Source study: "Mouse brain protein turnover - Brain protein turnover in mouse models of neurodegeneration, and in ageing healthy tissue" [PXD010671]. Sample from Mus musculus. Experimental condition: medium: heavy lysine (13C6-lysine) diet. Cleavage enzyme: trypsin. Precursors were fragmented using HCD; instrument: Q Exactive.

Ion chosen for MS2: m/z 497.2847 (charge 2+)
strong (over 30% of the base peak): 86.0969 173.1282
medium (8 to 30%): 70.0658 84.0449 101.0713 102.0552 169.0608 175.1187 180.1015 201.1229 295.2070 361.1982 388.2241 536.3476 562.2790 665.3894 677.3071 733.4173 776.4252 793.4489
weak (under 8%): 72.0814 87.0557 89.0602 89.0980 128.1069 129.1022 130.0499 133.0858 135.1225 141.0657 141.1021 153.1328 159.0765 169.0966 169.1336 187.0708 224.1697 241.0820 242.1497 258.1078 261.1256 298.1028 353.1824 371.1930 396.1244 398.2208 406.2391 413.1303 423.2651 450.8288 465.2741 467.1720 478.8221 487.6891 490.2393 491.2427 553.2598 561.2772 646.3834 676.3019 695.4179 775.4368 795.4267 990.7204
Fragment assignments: 153.1328 y1+ | 224.1697 y2+ | 295.2070 y3+ | 423.2651 y4+ | 536.3476 y5+ | 665.3894 y6+ | 793.4489 y7+ | 201.1229 b2+ | 135.1225 y1-H2O+ | 406.2391 y4-NH3+ | 775.4368 y7-H2O+ | 776.4252 y7-NH3+ | 388.2241 y7-H2O++ | 173.1282 a2+ | 242.1497 int. IQ | 258.1078 int. QE | 353.1824 int. IQE-H2O | 371.1930 int. IQE | 84.0449 imm E-H2O | 86.0969 imm L/I | 101.0713 imm Q | 102.0552 imm E
Best candidate: SIQELQAAK[+6.0201] (99%)
Modifications: a heavy SILAC label on K9
Monoisotopic mass: 992.5598 Da
Precursor mass error: -5.0 ppm
Intensity explained: 57%
Protein: Early endosome antigen 1 (Eea1, Q8BL66)
Organism: Mus musculus
Neutral mass: 992.555 Da